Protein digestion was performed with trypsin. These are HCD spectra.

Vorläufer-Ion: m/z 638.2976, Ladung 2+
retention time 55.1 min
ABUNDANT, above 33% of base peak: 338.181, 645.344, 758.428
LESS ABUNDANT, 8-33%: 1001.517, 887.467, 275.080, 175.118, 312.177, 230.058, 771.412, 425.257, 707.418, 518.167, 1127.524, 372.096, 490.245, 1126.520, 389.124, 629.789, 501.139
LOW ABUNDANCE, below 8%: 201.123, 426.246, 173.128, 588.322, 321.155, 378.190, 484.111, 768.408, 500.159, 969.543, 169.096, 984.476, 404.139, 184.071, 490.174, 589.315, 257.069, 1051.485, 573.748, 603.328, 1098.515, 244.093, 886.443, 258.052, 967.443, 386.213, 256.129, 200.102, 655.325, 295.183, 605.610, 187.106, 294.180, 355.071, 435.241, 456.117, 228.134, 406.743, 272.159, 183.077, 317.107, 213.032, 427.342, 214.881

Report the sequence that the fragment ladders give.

The precursor at m/z 638.2976 with charge 2+ has a neutral mass of 1274.581 Da.

The y ladder begins at 19.018 (water plus a proton) and is read from the C-terminus:
y1 175.118: +156.100 = R
y2 312.177: +137.059 = H
y3 425.257: +113.080 = L/I
y4 588.322: +163.065 = Y
y5 645.344: +57.022 = G
y6 758.428: +113.084 = L/I
y7 887.467: +129.039 = E
y8 1001.517: +114.050 = N
From the final y ion to the full peptide (MH+): 274.07 = a gap, perhaps C(+57.02) + N

Beginning at a proton (1.007), read the b ions from the N-terminus:
b2 275.080: +274.073 = a gap, perhaps C(+57.02) + N
b3 389.124: +114.044 = N
b4 518.167: +129.043 = E

Result: [gap 274.073]NELGYLHR, incomplete where a mass is shown. Any L could be I.

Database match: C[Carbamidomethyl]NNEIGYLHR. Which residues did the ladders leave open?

C[Carbamidomethyl]N accounts for the 274.073 gap (calc. 274.074).
Whole peptide: calculated 1274.583 Da, measured 1274.581.

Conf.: very high
Assigned peaks:
* 645.344 = y5
* 758.428 = y6
* 1001.517 = y8
* 887.467 = y7
* 275.080 = b2
* 175.118 = y1
* 312.177 = y2
* 425.257 = y3
* 518.167 = b4
* 372.096 = b3-17
* 389.124 = b3
* 629.789 = parent-17^2
* 501.139 = b4-17
* 588.322 = y4
* 500.159 = b4-18
* 984.476 = y8-17
* 257.069 = b2-18
* 244.093 = internal NE
* 258.052 = b2-17